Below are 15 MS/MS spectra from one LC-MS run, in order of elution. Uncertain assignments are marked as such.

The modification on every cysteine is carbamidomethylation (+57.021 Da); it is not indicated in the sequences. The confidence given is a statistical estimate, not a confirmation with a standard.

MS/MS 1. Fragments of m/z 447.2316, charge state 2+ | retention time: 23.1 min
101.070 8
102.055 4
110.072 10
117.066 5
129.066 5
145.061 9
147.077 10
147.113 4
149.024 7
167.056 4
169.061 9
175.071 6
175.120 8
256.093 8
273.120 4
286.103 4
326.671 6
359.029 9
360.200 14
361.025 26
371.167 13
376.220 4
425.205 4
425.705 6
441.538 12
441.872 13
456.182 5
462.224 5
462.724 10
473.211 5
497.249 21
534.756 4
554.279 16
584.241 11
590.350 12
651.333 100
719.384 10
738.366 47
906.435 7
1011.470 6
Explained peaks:
immonium Q: 101.070
immonium E: 102.055
a2: 147.077
y1: 147.113
b2: 175.071
b3-H2O: 286.103
y6²⁺: 360.200
y3: 376.220
y5: 590.350
Top hit: SSETLTQK
Estimated probability: 60%
Lower-ranked matches: none close
Measured neutral mass: 892.449 Da
Further peaks fit a co-eluting peptide: QGSGSGQSPGHGQR [z=3] - y1 175.120, b3 273.120, y5 554.279, y6 651.333, y7 738.366

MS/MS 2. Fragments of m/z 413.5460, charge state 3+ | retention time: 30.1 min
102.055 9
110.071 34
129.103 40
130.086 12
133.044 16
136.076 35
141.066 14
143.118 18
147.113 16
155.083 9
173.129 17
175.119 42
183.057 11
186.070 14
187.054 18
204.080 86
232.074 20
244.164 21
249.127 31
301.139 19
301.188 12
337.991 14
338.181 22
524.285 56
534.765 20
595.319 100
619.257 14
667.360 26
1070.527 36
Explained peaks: -
Top hit: none found
Measured neutral mass: 1237.616 Da

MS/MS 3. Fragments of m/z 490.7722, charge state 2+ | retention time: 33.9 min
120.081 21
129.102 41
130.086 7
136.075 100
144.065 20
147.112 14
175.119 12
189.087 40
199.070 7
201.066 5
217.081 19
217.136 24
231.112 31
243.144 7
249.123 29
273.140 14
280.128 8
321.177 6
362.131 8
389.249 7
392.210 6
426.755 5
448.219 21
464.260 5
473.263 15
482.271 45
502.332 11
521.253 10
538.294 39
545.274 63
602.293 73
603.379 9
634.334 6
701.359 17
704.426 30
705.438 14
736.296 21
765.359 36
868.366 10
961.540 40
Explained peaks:
immonium F: 120.081
y1-H2O: 129.102
y1-NH3: 130.086
y1: 147.112
a2: 249.123
y3: 389.249
y4: 502.332
y5: 603.379
y6: 704.426
Top hit: EFTTLNKK
Estimated probability: 90%
Lower-ranked matches: none close
Formula: C44H73N11O14
Monoisotopic mass: 979.5338 Da
Mass error: -4.1 ppm
Bonds covered: 5 of 7
Measured neutral mass: 979.530 Da
Order not shown by the fragments: E1-F2, N6-K7

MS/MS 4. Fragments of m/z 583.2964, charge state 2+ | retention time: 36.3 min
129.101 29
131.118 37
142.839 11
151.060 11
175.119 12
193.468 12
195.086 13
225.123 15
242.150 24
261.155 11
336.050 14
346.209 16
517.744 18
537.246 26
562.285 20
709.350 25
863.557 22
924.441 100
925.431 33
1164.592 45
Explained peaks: -
Top hit: no reliable match
Measured neutral mass: 1164.578 Da

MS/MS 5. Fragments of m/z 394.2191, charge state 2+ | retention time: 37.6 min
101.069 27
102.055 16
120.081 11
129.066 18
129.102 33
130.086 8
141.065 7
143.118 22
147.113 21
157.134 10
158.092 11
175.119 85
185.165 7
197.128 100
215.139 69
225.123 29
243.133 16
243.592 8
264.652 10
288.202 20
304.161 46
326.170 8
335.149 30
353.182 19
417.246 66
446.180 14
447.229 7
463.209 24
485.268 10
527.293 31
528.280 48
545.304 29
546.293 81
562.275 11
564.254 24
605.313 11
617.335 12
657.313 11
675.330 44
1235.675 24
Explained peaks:
immonium E: 102.055
a2: 143.118
y1-NH3: 158.092
y1: 175.119
y2: 304.161
y4-H2O: 528.280
y4: 546.293
y5: 617.335
Top hit: VAALEER
Estimated probability: 55%
Lower-ranked matches: none close
Measured neutral mass: 786.424 Da

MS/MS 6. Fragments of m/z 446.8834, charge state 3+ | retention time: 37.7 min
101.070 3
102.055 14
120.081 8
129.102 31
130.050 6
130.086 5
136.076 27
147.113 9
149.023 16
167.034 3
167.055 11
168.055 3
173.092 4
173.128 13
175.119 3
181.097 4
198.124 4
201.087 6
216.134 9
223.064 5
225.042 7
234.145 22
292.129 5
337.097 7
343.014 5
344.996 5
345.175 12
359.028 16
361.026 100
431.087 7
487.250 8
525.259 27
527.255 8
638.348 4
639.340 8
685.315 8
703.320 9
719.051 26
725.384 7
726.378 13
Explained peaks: -
Top hit: no reliable match
Measured neutral mass: 1337.628 Da

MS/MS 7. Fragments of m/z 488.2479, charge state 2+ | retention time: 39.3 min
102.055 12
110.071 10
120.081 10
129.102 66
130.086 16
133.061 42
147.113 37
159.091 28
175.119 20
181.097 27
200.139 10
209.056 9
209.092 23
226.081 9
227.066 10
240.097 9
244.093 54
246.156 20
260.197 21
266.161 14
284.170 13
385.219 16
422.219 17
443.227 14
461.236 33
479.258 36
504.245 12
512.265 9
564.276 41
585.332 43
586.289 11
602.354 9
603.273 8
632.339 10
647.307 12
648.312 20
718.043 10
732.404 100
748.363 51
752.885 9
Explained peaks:
immonium H: 110.071
immonium F: 120.081
y1-H2O: 129.102
y1-NH3: 130.086
y1: 147.113
b2-H2O: 226.081
b2-NH3: 227.066
b2: 244.093
y2-H2O: 266.161
y2: 284.170
y3: 385.219
y7-NH3²⁺: 422.219
y5: 585.332
y6: 732.404
Top hit: DQFSLTHK
Estimated probability: 90%
Lower-ranked matches: none close
Formula: C43H66N12O14
Monoisotopic mass: 974.4821 Da
Mass error: -0.9 ppm
Bonds covered: 5 of 7
Measured neutral mass: 974.481 Da
Order not shown by the fragments: D1-Q2, S4-L5

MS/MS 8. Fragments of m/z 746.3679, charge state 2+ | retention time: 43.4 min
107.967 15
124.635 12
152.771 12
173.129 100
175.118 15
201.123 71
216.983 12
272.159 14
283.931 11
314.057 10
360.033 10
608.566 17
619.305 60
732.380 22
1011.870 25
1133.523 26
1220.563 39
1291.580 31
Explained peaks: -
Top hit: no reliable match
Measured neutral mass: 1490.721 Da

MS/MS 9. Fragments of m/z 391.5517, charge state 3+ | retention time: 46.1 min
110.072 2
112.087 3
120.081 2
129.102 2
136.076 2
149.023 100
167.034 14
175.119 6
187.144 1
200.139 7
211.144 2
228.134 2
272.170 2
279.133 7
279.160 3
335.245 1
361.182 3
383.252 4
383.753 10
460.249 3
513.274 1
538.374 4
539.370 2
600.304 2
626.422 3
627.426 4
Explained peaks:
immonium R-NH3: 112.087
y1: 175.119
y3: 361.182
y4: 460.249
b4: 513.274
b5: 600.304
Top hit: RQLDSIVGER
Estimated probability: 85%
Lower-ranked matches: none close
Formula: C48H85N17O17
Monoisotopic mass: 1171.6309 Da
Mass error: +2.0 ppm
Bonds covered: 5 of 9
Measured neutral mass: 1171.633 Da
Order not shown by the fragments: R1-D4, G8-E9

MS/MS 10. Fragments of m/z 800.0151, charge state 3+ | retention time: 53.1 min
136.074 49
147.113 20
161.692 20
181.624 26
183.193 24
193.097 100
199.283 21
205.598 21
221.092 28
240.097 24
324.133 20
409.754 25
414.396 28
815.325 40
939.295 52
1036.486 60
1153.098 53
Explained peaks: -
Top hit: unidentified
Measured neutral mass: 2397.023 Da

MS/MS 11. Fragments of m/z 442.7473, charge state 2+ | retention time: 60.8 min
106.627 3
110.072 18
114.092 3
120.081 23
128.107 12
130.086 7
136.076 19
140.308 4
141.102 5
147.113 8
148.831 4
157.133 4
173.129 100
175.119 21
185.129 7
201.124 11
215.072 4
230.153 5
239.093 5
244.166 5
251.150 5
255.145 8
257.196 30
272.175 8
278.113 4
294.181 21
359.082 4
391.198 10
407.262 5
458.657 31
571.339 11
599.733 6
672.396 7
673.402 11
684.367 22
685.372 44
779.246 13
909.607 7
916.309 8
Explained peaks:
immonium F: 120.081
y1-NH3: 130.086
immonium Y: 136.076
y1: 147.113
a2: 173.129
b2: 201.124
int(NY): 278.113
y2: 294.181
int(INY): 391.198
y3: 407.262
y5: 684.367
Top hit: SINYLFK
Estimated probability: 35%
Lower-ranked matches: none close
Measured neutral mass: 883.480 Da

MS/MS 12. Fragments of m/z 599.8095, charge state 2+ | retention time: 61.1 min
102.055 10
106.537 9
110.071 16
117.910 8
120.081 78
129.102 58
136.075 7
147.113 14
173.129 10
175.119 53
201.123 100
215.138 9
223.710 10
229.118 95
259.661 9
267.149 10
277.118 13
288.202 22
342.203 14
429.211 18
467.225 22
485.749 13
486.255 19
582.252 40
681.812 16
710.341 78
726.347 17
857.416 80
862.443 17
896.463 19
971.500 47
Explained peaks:
immonium E: 102.055
immonium F: 120.081
immonium Y: 136.075
y1: 175.119
a2: 201.123
b2: 229.118
b3: 342.203
y6²⁺: 429.211
y3: 467.225
y7²⁺: 485.749
y4: 582.252
y5: 710.341
y6: 857.416
Top hit: DLLFKDYER
Estimated probability: 98%
Lower-ranked matches: none close
Formula: C55H83N13O17
Monoisotopic mass: 1197.6030 Da
Mass error: +1.2 ppm
Bonds covered: 6 of 8
Measured neutral mass: 1197.604 Da
Order not shown by the fragments: D1-L2, Y7-E8

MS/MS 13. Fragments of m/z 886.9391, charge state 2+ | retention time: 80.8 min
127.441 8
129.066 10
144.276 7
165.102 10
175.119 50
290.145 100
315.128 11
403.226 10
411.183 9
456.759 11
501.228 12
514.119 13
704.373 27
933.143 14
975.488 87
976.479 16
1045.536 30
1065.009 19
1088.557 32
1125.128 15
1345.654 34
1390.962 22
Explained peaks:
b2: 129.066
y1: 175.119
b4: 315.128
y8: 975.488
y9: 1088.557
y11: 1345.654
Top hit: GAEGLEQIQDLEDSLR
Estimated probability: 90%
Lower-ranked matches: none close
Formula: C73H121N21O30
Monoisotopic mass: 1771.8588 Da
Mass error: +2.7 ppm
Bonds covered: 6 of 15
Measured neutral mass: 1771.864 Da
Order not shown by the fragments: G1-A2, E3-G4, E6-Q7, Q9-L15

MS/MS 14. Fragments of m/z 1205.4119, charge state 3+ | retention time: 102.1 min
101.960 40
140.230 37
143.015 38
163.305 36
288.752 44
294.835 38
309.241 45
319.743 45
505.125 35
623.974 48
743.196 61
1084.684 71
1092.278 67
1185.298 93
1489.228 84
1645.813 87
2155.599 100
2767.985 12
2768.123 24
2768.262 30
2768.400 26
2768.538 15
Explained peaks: -
Top hit: not identified
Measured neutral mass: 3613.214 Da

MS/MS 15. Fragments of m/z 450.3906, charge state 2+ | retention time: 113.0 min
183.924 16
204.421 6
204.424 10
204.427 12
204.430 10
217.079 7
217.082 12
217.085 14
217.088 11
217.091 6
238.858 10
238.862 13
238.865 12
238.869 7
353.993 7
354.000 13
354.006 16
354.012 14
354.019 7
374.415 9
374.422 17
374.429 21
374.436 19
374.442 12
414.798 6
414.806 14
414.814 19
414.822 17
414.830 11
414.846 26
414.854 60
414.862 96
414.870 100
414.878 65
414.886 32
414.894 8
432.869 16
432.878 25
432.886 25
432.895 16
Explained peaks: -
Top hit: no reliable match
Measured neutral mass: 898.767 Da

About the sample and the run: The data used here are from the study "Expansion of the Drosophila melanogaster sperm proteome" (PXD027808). Organism of origin: Drosophila melanogaster. The sample: strain: w1118; material: sperm from seminal vesicles; time: 7 days old; medium: cornmeal medium. Proteins were digested with trypsin. Recorded on Q Exactive.